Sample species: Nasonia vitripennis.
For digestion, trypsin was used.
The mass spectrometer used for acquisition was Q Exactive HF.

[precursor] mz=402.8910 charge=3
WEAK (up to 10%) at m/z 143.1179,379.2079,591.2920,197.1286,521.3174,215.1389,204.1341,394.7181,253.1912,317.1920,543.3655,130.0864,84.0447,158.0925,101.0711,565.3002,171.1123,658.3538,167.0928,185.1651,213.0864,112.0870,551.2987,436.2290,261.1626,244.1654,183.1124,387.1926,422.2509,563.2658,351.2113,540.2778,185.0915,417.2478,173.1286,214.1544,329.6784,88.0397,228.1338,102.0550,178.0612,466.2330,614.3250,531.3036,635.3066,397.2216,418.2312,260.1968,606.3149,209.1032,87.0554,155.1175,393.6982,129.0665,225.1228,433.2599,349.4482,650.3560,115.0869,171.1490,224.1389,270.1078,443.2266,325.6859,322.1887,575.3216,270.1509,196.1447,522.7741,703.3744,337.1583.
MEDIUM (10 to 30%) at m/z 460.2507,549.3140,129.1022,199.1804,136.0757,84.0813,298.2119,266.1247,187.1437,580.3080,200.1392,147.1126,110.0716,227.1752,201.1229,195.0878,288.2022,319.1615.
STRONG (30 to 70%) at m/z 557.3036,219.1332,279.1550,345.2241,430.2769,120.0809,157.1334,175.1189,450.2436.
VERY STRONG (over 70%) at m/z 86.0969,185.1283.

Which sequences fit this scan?
GHALAVTPDGLR
Confidence in the match: 99%
Alternative assignments: none

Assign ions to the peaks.
L/I immonium = 86.0969, D immonium = 88.0397, H immonium = 110.0716, R-NH3 immonium = 112.0870, AV-CO internal = 143.1179, AL-CO internal = 157.1334, y(1)-NH3 = 158.0925, a(2) = 167.0928, AV internal = 171.1123, VT-CO internal = 173.1286, y(1) = 175.1189, VT-H2O internal = 183.1124, PD-CO internal = 185.0915, AL internal = 185.1283, b(2) = 195.0878, VT internal = 201.1229, HA internal = 209.1032, PD internal = 213.0864, b(3) = 266.1247, PDG internal = 270.1078, y(5)-H2O++ = 270.1509, y(5)++ = 279.1550, y(2) = 288.2022, HAL internal = 322.1887, b(7)++ = 325.6859, y(6)++ = 329.6784, y(3) = 345.2241, a(4) = 351.2113, b(4) = 379.2079, a(5) = 422.2509, y(4)-NH3 = 443.2266, b(5) = 450.2436, y(4) = 460.2507, a(6) = 521.3174, b(6)-H2O = 531.3036, y(5)-NH3 = 540.2778, b(6) = 549.3140, y(5) = 557.3036, y(11)++ = 575.3216, b(7) = 650.3560, y(6) = 658.3538